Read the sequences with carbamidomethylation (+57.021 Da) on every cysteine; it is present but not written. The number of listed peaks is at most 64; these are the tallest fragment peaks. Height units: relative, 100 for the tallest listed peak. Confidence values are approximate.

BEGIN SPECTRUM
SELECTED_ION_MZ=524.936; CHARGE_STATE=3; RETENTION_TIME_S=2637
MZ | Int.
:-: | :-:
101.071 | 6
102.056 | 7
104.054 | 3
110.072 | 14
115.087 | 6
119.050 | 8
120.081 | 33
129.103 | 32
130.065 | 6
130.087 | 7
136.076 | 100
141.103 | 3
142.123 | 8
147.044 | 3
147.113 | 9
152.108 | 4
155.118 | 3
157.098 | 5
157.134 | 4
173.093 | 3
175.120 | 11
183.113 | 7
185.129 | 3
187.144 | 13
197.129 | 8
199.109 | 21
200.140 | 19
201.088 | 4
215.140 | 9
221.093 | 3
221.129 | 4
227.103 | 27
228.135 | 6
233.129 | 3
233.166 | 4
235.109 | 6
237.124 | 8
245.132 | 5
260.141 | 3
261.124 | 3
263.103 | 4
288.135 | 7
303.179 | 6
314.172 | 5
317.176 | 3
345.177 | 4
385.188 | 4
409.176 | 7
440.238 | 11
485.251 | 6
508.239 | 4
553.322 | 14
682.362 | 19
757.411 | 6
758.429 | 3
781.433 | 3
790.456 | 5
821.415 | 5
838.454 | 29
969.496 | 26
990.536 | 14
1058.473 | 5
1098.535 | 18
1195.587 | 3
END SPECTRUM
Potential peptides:
1. LTYPEMGVELHQR (prob. 0.99)
Modifications: none
Calculated monoisotopic mass: 1571.7766 Da
Intensity explained: 62%
Backbone bonds with an ion: 11 of 12
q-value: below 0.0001
Protein: ABC transporter permease (FUT82_12470, A0AAE6M8R2)
Precursor neutral mass: 1571.786 Da
Order not fixed by the main ion series: L1-T2
Fragment ions:
y1: 175.120
y2: 303.179
y3: 440.238
y4: 553.322
y5: 682.362
y6: 781.433
y7: 838.454
y8: 969.496
y8 2+: 485.251
y9: 1098.535
y10: 1195.587
b2: 215.140
b2-H2O: 197.129
a2: 187.144
int. GV-CO: 129.103
int. GV: 157.098
int. PE-CO: 199.109
int. PE: 227.103
int. YP-CO: 233.129
int. YP: 261.124
immonium Q: 101.071
immonium E: 102.056
immonium M: 104.054
immonium H: 110.072
immonium Y: 136.076

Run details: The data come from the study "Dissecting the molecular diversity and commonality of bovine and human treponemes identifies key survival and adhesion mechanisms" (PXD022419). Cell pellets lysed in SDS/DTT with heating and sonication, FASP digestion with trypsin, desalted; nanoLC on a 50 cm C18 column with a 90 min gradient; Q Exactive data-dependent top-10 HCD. The sample: material: cell pellet. Digestion of the proteins employed trypsin. MS instrument: Q Exactive.